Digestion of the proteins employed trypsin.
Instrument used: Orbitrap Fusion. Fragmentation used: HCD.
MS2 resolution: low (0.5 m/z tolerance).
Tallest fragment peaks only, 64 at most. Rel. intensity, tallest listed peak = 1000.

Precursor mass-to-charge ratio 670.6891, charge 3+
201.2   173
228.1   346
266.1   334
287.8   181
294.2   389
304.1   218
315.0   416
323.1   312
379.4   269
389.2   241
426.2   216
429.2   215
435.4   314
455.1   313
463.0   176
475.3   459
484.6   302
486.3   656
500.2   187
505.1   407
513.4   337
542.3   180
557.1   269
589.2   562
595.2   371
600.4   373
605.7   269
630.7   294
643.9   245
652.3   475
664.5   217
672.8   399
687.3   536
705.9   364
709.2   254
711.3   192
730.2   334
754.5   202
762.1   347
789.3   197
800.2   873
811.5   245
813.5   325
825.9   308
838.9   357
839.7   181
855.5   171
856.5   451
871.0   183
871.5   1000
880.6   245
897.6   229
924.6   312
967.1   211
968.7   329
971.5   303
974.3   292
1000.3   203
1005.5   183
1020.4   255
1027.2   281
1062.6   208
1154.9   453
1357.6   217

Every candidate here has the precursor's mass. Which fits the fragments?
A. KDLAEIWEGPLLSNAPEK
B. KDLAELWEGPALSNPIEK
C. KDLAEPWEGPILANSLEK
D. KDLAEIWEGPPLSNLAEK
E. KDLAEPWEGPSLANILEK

Best fit: B

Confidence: high
Fragment annotation: y8 871.5, y4 486.3, y6 687.3, y11 1154.9, b7 856.5, y5 600.4, b13^2 705.9, y10^2 513.4, y9 968.7, b5 557.1, b11^2 605.7, b15^2 811.5, y3 389.2, b7^2 429.2